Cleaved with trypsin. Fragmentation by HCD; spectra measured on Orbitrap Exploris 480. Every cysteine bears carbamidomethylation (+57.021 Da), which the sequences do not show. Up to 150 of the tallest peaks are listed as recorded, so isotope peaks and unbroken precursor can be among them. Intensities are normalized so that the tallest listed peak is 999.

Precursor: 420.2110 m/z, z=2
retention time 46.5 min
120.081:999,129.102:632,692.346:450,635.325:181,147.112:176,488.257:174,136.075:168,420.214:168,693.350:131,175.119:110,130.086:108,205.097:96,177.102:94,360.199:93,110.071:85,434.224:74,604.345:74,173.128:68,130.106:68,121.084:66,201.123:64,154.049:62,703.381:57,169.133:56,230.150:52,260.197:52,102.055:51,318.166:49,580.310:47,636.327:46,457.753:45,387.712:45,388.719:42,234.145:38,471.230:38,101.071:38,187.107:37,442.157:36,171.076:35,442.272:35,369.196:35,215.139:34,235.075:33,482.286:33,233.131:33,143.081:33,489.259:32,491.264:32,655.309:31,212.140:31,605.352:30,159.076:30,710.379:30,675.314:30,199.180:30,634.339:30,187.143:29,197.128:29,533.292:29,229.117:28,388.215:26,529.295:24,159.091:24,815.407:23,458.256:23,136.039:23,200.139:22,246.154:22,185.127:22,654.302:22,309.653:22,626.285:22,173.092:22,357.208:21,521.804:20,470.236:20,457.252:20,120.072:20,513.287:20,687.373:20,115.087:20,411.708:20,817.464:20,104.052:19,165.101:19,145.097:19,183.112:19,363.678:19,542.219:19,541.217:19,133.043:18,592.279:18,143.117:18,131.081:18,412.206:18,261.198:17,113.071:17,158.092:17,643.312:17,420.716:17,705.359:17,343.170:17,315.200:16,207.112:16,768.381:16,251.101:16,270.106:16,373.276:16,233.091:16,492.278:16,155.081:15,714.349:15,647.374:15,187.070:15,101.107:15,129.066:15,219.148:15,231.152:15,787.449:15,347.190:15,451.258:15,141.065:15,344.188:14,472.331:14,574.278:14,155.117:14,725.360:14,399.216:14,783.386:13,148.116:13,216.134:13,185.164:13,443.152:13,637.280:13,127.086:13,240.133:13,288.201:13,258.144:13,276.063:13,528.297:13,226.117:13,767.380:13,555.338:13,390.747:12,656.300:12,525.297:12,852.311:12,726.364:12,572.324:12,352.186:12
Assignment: FGFQNAR
Match probability: 99%
Modified residues: none | Formula: C38H54N12O10 | Calculated monoisotopic mass: 838.4086 Da | Explained intensity: 41% | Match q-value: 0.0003 | Observed mass: 838.407 Da | Residues the ladder does not order: none
What each peak is: 175.119 [y1], 246.154 [y2], 360.199 [y3], 488.257 [y4], 635.325 [y5], 318.166 [y5(2+)], 692.346 [y6], 205.097 [b2], 158.092 [y1-17], 343.170 [y3-17], 471.230 [y4-17], 309.653 [y5-17(2+)], 675.314 [y6-17], 177.102 [a2], 420.214 [precursor(2+)], 101.071 [immonium Q], 120.081 [immonium F], 121.084 [immonium F iso1], 420.716 [precursor(2+) iso1], 489.259 [y4 iso1], 636.327 [y5 iso1], 693.350 [y6 iso1]